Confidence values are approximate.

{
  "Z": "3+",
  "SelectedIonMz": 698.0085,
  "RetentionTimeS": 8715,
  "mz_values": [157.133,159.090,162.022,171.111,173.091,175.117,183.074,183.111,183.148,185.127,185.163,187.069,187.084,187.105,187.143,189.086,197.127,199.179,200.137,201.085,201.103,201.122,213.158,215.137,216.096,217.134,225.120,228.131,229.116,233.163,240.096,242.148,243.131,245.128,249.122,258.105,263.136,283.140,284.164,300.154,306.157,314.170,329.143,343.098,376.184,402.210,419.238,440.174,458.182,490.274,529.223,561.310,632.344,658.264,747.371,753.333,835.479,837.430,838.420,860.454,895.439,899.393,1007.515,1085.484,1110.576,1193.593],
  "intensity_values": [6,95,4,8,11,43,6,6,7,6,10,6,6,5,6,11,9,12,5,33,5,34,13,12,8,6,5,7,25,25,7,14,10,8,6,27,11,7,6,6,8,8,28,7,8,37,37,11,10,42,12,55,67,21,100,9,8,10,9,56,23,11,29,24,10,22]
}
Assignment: AEQEAELQWFIDAAAPFR
Certainty: very strong
Molecular formula: C96H138N24O29
Calculated monoisotopic mass: 2091.0062 Da
Precursor mass error: -1.2 ppm
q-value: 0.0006
Order not fixed by the main ion series: A1-E2, L7-Q8, P16-F17
What each peak is: 175.117: y(1), 419.238: y(3), 490.274: y(4), 561.310: y(5), 632.344: y(6), 747.371: y(7), 860.454: y(8), 1007.515: y(9), 1193.593: y(10), 201.085: b(2), 329.143: b(3), 458.182: b(4), 529.223: b(5), 658.264: b(6), 899.393: b(8), 1085.484: b(9), 402.210: y(3)-NH3, 183.074: b(2)-H2O, 440.174: b(4)-H2O, 753.333: b(7)-H2O, 173.091: a(2), 187.069: int. DA, 201.122: int. ID-CO, 215.137: int. EL-CO, 217.134: int. PF-CO, 225.120: int. EL-H2O, 229.116: int. ID, 240.096: int. EQ-H2O, 242.148: int. LQ, 243.131: int. EL, 245.128: int. PF, 258.105: int. EQ, 300.154: int. IDA, 314.170: int. AEL, 376.184: int. FID, 159.090: immonium W

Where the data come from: Digest: trypsin. What were the spectra measured on? Q Exactive.